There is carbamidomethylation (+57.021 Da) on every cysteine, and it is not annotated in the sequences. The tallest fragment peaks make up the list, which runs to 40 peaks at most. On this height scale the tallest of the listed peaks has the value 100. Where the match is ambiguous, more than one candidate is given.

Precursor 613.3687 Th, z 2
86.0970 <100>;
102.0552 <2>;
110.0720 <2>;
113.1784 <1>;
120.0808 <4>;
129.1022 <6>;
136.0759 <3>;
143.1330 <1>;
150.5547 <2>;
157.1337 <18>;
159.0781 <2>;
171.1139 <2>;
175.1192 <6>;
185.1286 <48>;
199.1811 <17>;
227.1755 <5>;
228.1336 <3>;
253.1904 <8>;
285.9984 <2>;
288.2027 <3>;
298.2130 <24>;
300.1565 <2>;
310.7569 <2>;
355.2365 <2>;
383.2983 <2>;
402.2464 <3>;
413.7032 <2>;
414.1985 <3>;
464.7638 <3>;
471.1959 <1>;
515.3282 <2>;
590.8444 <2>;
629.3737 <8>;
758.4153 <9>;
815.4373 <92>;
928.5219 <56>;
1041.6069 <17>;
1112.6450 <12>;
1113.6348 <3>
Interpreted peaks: {"y1 +R": 175.12, "y2 +I": 288.20, "y3 +N": 402.25, "y4 +L": 515.33, "y5 +N": 629.37, "y6 +E": 758.42, "y7 +G": 815.44, "y8 +I": 928.52, "y8^2+": 464.76, "y9 +I": 1041.61, "y10 +A": 1112.65, "b2 +IA": 185.13, "b3 +I": 298.21, "a2": 157.13, "internal IG": 171.11, "internal II-CO": 199.18, "internal II": 227.18, "internal NL": 228.13, "internal IGE": 300.16, "internal AIIG": 355.24, "internal IGEN": 414.20, "immonium L/I": 86.10, "immonium E": 102.06}
Sequences that fit: {"IAIIGENLNIR": "99%"}
Precursor mass error: +3.1 ppm
Matched intensity: 91%
Protein's organism: Anaerostipes caccae
Measured neutral mass: 1224.723 Da

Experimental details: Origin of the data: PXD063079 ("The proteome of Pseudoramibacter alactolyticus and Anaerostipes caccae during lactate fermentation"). The study's record names Anaerostipes caccae and Pseudoramibacter alactolyticus. Mid-exponential cell pellets lysed by bead beating in deoxycholate/B-PER, TCA precipitation, reduction/alkylation, trypsin digestion, C18 tip cleanup; label-free nanoLC-MS/MS on Q Exactive, C18, positive mode, Top10 DDA. Digest: trypsin. Data were collected with HCD fragmentation on Q Exactive.